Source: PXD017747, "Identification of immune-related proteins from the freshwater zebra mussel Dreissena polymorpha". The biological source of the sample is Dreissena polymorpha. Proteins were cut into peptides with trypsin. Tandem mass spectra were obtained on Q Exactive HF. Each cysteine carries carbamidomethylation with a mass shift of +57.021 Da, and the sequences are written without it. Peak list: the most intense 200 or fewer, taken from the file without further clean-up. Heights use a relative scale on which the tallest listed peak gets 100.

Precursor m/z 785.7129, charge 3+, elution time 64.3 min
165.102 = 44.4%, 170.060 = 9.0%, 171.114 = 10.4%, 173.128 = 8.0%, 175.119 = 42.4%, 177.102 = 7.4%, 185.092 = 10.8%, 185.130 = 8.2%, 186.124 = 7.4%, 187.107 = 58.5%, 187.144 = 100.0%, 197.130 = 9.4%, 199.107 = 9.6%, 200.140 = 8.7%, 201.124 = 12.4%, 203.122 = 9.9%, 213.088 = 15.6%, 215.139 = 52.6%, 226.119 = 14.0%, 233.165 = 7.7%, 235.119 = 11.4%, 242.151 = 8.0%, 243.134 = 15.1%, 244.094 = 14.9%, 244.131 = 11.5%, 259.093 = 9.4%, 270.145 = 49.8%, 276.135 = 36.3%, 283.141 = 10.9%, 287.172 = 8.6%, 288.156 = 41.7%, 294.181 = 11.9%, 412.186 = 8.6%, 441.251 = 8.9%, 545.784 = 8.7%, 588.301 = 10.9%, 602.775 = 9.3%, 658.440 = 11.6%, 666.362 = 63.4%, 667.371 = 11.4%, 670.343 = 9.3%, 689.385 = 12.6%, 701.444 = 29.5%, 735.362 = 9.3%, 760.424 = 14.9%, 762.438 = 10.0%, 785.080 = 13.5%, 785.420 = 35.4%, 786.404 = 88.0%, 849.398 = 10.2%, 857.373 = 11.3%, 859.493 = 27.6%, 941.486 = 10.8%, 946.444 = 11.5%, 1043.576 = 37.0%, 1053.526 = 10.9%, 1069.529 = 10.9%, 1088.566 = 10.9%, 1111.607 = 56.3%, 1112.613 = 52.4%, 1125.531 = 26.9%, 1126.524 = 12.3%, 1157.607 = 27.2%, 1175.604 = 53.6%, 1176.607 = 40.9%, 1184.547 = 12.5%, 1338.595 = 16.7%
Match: SVTLEEFENMPHM[Oxidation]KPQFFK [90%]
Modified residues: oxidation on M13
Molecular formula: C107H159N25O31S2
Mass error: +4.0 ppm
Explained intensity: 34%
Bond coverage: 7 of 18
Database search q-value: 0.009
Measured neutral mass: 2354.117 Da
Peaks accounted for: b_2 (187.107), b_3-H2O (270.145), b_3 (288.156), y_2 (294.181), y_3 (441.251), y_9 2+ (588.301), y_5 (666.362), y_5 isotope (667.371), int. PHM[Oxidation]KPQ (735.362), y_7 (941.486), y_9-CH4SO (1111.607), y_9-CH4SO isotope (1112.613), y_18-H2O 2+ (1125.531), y_9 (1175.604), y_9 isotope (1176.607)